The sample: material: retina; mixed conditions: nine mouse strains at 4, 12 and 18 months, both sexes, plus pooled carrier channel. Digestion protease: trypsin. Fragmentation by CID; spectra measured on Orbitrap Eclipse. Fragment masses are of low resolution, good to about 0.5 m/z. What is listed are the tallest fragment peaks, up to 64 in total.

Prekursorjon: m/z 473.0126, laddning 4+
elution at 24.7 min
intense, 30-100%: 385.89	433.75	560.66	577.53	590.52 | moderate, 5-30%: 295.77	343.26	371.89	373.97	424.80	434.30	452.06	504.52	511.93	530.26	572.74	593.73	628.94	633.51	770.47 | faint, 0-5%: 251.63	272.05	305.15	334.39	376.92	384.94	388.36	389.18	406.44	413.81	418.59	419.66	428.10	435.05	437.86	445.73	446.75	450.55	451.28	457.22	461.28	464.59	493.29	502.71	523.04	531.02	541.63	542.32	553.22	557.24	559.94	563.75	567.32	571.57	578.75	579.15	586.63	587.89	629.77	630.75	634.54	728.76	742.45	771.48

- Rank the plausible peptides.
  (+304.21)-QAEHPK(+304.21)PSAC(+57.02)R (prob. 99%)

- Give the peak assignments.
    560.66 y7²⁺
  385.89 b4²⁺
  590.52 y5
  434.30 b5²⁺ or b6³⁺
  633.51 b3
  295.77 y5²⁺
  770.47 b4
  511.93 y6²⁺
  628.94 y8²⁺
  504.52 b2
  634.54 b3 iso1
  771.48 b4 iso1
  388.36 y3-H2O
  493.29 y4
  389.18 y3-H2O iso1

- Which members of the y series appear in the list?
  y4, y5, y6, y7 and y8.